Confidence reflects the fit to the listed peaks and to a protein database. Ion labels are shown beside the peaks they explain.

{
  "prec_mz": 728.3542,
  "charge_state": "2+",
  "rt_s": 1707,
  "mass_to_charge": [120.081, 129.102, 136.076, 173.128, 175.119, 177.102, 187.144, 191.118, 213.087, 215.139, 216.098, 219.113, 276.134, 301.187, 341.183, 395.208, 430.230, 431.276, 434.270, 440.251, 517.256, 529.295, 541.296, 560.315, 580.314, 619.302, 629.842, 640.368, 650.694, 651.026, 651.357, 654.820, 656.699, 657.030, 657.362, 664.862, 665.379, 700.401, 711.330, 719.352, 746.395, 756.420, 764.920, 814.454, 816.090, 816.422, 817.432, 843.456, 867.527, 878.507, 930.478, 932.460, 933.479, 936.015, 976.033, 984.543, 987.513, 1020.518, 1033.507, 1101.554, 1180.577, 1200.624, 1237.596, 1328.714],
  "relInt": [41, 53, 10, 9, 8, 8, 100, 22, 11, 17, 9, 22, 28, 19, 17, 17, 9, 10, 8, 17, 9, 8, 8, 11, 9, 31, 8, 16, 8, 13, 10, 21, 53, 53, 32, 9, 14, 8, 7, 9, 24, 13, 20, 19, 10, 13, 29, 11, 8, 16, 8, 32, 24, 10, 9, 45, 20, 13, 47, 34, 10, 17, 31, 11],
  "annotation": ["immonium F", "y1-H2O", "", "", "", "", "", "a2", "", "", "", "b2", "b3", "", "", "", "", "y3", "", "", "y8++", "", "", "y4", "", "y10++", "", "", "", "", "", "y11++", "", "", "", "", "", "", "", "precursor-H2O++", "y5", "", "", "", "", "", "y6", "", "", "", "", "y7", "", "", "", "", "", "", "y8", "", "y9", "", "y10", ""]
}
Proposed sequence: FAGFTDAWERQK (prob. 99%)
PTMs: none
Molecular formula: C67H94N18O19
Matched intensity: 35%
Taxon: Akkermansia muciniphila

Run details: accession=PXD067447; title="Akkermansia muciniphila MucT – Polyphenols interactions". Sample source (organism): Akkermansia muciniphila ATCC BAA-835. Conditions of this sample: strain: MucT (ATCC BAA-835); material: cells; medium: basal medium; treatment: vehicle control; time: 12 h. Proteins were digested with trypsin. Instrument: Orbitrap Exploris 480 (fragmentation by HCD).